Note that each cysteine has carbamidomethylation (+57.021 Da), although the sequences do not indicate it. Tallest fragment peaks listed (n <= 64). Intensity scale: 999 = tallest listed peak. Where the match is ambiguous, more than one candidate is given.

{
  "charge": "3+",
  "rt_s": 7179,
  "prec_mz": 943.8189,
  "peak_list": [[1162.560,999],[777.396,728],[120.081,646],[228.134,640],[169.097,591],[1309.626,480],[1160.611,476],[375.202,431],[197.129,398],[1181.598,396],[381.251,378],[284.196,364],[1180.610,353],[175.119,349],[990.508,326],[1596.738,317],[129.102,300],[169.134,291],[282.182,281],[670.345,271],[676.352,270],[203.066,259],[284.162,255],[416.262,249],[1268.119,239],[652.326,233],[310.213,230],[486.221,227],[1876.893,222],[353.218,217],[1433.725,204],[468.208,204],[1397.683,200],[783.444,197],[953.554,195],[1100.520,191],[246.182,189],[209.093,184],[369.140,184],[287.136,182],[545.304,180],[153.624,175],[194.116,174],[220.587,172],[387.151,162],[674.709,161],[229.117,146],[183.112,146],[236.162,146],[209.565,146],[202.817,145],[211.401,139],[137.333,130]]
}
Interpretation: SDSPVIAIVAPAITGQFGDNVTMEQLR 0.99
PTMs: none | Chemical formula: C123H201N33O41S | Theoretical neutral mass: 2828.4378 Da | Error: -1.1 ppm | Bonds covered: 12 of 26 | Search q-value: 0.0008
Peak annotations:
ion	m/z
Imm-F	120.081
y(1)	175.119
b(2)	203.066
int(PAI)	282.182
int(SPV)	284.162
int(VIA)	284.196
int(TGQ)	287.136
int(PVI)	310.213
int(APAI)	353.218
b(4)-H2O	369.140
int(PVIA)	381.251
b(4)	387.151
y(3)	416.262
b(5)-H2O	468.208
b(5)	486.221
y(4)	545.304
b(7)-H2O	652.326
b(7)	670.345
y(5)	676.352
y(6)	777.396
y(8)	990.508
y(10)	1162.560
y(11)	1309.626

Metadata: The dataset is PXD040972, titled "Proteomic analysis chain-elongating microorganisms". Sample details: organism: Clostridium kluyveri-dominated enrichment culture; material: cell pellet; medium: mineral medium. Enzyme used for proteolysis: trypsin. Measured on Q Exactive (HCD).